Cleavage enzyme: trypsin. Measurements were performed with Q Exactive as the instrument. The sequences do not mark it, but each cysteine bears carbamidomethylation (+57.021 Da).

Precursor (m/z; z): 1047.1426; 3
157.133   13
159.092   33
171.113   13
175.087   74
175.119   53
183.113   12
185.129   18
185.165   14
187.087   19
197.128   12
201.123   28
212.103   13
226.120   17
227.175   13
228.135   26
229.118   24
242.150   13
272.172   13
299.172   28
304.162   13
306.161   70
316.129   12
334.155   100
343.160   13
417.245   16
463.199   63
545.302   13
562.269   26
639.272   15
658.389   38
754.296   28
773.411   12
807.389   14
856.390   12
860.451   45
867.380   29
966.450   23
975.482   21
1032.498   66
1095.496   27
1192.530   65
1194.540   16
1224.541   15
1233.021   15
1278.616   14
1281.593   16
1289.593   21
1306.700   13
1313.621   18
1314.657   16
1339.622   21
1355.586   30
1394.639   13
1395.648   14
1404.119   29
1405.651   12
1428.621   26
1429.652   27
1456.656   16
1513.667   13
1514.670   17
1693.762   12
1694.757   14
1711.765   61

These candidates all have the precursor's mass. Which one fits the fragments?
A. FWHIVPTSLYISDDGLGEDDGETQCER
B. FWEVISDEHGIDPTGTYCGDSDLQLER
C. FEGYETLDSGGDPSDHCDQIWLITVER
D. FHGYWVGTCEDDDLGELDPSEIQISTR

The answer is FWEVISDEHGIDPTGTYCGDSDLQLER, option B.

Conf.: 99%
Assigned peaks:
immonium W	159.092
int(GI)	171.113
y1	175.119
int(IS-18)	183.113
int(IS)	201.123
int(EV)	229.118
int(LQ)	242.150
y2	304.162
a2	306.161
int(WE)	316.129
b2	334.155
y3	417.245
b3	463.199
y4	545.302
b4	562.269
y5	658.389
y6	773.411
y15(2+)	856.390
y7	860.451
y8	975.482
y9	1032.498
y10	1192.530
y22(2+)	1233.021
y23(2+)	1289.593
b11	1313.621
y11	1355.586
y25-18(2+)	1394.639
b12	1428.621
y12	1456.656
y13	1513.667
y13 13C	1514.670
y15-18	1693.762
y15-17	1694.757
y15	1711.765